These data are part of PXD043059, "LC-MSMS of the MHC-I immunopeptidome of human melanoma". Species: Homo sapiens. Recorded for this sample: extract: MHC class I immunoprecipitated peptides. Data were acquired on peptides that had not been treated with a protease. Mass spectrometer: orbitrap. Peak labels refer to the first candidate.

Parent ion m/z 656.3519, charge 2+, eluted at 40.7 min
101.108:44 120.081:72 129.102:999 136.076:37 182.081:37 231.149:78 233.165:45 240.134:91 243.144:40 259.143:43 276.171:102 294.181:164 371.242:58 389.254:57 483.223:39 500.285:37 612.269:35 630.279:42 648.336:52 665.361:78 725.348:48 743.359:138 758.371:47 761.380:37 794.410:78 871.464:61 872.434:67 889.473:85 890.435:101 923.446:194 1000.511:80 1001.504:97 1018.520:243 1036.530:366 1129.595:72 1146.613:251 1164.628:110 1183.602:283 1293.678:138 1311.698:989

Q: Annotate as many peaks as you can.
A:
* 294.18 = y2
* 665.36 = y5
* 794.41 = y6
* 923.45 = y7
* 1036.53 = y8
* 1183.60 = y9
* 276.17 = b2
* 389.25 = b3
* 761.38 = b6
* 889.47 = b7
* 1018.52 = b8
* 1146.61 = b9
* 648.34 = y5-NH3
* 259.14 = b2-NH3
* 371.24 = b3-H2O
* 500.29 = b4-H2O
* 871.46 = b7-H2O
* 1000.51 = b8-H2O
* 1129.60 = b9-NH3
* 101.11 = a1
* 1311.70 = p
* 243.14 = int NK
* 120.08 = immonium F

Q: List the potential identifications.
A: {"KFIEENKEKF": 0.99}

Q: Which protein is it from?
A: Structural maintenance of chromosomes protein 4 (SMC4, Q9NTJ3), residues 381 to 390.

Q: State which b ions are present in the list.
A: b2, b3, b6, b7, b8 and b9.

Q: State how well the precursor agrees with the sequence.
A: From the calculated m/z, 656.3508, an error of +1.7 ppm follows.

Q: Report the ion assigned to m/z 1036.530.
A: The annotation at m/z 1036.530 is y8, which stands for the last 8 residues (IEENKEKF), charge 1+.